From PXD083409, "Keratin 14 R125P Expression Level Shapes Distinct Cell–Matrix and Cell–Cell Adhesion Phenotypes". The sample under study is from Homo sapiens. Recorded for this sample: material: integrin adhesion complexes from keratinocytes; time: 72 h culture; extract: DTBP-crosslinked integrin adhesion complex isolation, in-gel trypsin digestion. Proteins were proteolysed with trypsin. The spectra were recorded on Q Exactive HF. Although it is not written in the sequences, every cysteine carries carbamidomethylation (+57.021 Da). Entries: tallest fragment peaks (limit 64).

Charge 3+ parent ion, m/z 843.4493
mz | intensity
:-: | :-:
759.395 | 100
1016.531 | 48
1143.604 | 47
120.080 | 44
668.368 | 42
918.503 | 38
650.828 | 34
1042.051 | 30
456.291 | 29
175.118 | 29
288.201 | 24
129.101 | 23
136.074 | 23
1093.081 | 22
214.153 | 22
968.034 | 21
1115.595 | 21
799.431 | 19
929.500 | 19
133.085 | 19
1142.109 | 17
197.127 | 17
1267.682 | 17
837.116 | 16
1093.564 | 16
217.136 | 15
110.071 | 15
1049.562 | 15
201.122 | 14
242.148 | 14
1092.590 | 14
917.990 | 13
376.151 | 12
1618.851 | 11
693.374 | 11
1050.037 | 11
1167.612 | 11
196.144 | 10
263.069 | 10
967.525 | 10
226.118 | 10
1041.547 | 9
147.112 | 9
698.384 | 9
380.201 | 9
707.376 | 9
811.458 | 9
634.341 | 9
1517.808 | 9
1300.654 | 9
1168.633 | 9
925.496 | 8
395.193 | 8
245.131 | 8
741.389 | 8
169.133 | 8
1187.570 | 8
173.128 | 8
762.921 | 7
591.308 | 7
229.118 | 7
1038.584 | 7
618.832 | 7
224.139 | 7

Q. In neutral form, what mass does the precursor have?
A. Neutral mass = 3 × (m/z − 1.00728) = 2527.326 Da.

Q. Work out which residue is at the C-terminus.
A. Lysine, i.e. K.

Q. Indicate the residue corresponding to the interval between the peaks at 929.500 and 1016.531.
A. The residue matching the gap of 87.031 is serine (S), residue mass 87.032.

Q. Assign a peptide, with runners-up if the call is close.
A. LN[+0.9840]GGKVQLNLM[+15.9949]DLVSGIPATQSQK (98%)

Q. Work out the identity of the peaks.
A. y1-H2O 129.101; y1 147.112; a2 201.122; b2 229.118; internal LM[+15.9949]D 376.151; y7²⁺ 380.201; y5 591.308; b12²⁺ 650.828; b7 698.384; b13²⁺ 707.376; y7-H2O 741.389; y7 759.395; b8 811.458; b9 925.496; y9 929.500; y10 1016.531; b10 1038.584; y11 1115.595; y22-NH3²⁺ 1142.109; b11-H2O 1167.612; b12 1300.654

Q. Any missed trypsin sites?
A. Missed sites: 1, after K5.

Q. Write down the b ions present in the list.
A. b2, b7, b8, b9, b10, b12 and b13.

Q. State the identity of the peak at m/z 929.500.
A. m/z 929.500 is due to y9, that is, the last 9 residues (GIPATQSQK), charge 1+.

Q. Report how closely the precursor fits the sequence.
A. Calculation gives m/z 843.4511, hence an error of -2.2 ppm.